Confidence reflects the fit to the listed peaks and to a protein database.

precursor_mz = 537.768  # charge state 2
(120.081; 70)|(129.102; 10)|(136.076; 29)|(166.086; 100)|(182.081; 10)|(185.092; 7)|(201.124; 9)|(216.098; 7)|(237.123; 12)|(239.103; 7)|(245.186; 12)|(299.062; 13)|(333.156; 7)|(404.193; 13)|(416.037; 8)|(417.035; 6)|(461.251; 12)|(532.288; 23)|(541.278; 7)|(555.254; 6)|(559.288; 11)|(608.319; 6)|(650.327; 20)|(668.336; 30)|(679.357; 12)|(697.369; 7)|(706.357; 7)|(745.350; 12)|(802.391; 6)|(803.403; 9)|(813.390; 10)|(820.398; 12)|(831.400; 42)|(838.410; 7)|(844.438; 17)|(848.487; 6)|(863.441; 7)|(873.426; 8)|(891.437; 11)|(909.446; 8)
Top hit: ETFKAFGGAF (confidence 90%)
Modifications: none
Formula: C52H71N11O14
Monoisotopic mass: 1073.5182 Da
Backbone bonds with an ion: 4 of 9
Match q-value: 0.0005
Taxon: Homo sapiens
Observed mass: 1073.521 Da
Residues whose order the peaks leave open: E1-T2, K4-G8
Labelled peaks: {"imm F": 120.081, "y1": 166.086, "y2": 237.123, "y4-H2O": 333.156, "b5-H2O": 559.288, "y7": 697.369, "b6-H2O": 706.357, "b8-H2O": 820.398, "b8": 838.410, "y8": 844.438, "b9-H2O": 891.437, "b9": 909.446}

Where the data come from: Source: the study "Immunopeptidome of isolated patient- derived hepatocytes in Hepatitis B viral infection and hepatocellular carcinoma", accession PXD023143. Species sampled: Homo sapiens. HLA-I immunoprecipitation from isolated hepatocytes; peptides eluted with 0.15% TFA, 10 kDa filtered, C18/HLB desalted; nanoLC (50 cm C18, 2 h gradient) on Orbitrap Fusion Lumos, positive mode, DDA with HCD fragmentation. Sample conditions: extract: HLA-I bound peptides (immunoprecipitation). Keep in mind that nobody digested this sample with a protease before measuring it. The spectra come from Orbitrap Fusion Lumos, and fragmentation was by HCD.